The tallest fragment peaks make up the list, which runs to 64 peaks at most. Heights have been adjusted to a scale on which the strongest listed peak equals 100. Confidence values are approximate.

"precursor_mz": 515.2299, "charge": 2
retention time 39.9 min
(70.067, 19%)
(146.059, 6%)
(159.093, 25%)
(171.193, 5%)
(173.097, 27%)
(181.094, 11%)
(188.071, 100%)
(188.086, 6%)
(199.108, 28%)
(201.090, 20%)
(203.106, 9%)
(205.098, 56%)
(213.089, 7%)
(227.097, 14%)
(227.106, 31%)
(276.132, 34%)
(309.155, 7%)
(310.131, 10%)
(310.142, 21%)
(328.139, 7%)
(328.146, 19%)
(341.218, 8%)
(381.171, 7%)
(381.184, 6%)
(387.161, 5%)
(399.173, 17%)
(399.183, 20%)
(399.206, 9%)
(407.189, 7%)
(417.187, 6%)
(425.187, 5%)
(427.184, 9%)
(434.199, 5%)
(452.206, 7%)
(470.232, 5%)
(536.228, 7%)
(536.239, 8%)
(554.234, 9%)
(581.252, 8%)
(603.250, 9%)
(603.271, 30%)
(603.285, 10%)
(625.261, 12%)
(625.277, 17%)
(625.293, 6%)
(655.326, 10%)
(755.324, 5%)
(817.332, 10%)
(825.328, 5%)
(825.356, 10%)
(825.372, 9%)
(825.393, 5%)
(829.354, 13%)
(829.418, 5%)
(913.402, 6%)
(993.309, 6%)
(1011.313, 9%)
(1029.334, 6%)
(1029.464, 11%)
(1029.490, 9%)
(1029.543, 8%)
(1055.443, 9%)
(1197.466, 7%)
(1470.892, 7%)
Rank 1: AEPEPTEAW (confidence 99%)
Modified residues: none | Cleavages seen: 5 of 8 | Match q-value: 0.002 | Species: Homo sapiens
Identified fragments:
Imm-P: 70.067
Imm-W: 159.093
b(2): 201.090
y(1): 205.098
y(2): 276.132
internal-EPT: 328.146
y(3)-18: 387.161
a(4): 399.183
b(4): 427.184
y(5): 603.271
b(6): 625.277
b(8): 825.356
y(7): 829.354

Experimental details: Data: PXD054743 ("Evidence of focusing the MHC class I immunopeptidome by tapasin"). Sampled organism(s): Homo sapiens. Measurement was carried out with no protease digestion. Instrument of acquisition: TripleTOF 5600.